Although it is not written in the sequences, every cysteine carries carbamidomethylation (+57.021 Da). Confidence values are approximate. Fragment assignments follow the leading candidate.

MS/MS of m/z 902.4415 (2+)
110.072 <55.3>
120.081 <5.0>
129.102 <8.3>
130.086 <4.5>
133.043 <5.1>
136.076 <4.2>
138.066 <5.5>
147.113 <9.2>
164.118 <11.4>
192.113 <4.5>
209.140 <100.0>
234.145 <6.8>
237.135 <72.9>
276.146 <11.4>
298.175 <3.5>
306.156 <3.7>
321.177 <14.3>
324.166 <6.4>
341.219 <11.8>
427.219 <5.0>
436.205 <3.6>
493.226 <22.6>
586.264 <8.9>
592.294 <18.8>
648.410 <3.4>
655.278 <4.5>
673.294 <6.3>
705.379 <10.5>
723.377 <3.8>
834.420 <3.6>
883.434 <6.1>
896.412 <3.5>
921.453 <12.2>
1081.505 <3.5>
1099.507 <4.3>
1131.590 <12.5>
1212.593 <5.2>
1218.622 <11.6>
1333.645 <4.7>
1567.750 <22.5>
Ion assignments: {"147.113": "y1 +K", "234.145": "y2 +S", "321.177": "y3 +S", "436.205": "y4 +D", "493.226": "y5 +G", "592.294": "y6 +V", "705.379": "y7 +I", "834.420": "y8 +E", "921.453": "y9 +S", "1131.590": "y11 +PI", "1218.622": "y12 +S", "1333.645": "y13 +D", "1567.750": "y15 +SF", "237.135": "b2 +HV", "324.166": "b3 +S", "586.264": "b5 +FD", "673.294": "b6 +S", "883.434": "b8 +PI", "1099.507": "b10 +SE", "1212.593": "b11 +I", "129.102": "y1-H2O", "130.086": "y1-NH3", "306.156": "b3-H2O", "655.278": "b6-H2O", "1081.505": "b10-H2O", "209.140": "a2", "298.175": "internal SPI", "427.219": "internal PISE", "110.072": "H immonium", "120.081": "F immonium"}
Candidate sequences:
  HVSFDSPISEIVGDSSK - 0.99
Modifications: none | Chemical formula: C78H122N20O29 | Theoretical neutral mass: 1802.8687 Da | Bonds covered: 14 of 16 | Observed mass: 1802.868 Da

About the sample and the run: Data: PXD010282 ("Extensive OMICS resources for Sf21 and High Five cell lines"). Species in the dataset: Spodoptera frugiperda and Trichoplusia ni. Experimental condition: strain: Sf21; material: cells; extract: tryptic peptides, high pH reversed-phase prefractionated; method: MaxQuant Andromeda peak list, HCD FTMS. Proteins were cut into peptides with trypsin. Processing: isotope clusters collapsed and converted to charge 1; other peaks left as measured.